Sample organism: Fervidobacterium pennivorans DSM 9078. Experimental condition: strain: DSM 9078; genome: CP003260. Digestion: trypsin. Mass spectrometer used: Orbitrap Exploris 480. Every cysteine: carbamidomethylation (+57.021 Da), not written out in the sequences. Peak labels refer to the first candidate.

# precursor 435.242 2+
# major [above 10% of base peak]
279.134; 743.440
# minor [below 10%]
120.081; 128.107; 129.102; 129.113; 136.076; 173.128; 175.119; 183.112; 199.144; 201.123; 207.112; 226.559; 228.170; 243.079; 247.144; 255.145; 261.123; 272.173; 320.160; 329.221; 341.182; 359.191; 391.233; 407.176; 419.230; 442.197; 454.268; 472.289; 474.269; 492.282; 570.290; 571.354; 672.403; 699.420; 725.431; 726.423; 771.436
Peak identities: 279.13 (y_2 +PY) | 442.20 (y_3 +Y) | 570.29 (y_4 +K) | 201.12 (b_2 +VT) | 261.12 (y_2-H2O) | 183.11 (b_2-H2O) | 173.13 (a_2) | 136.08 (imm. Y)
Ranking:
1) VTVKYPY (favoured)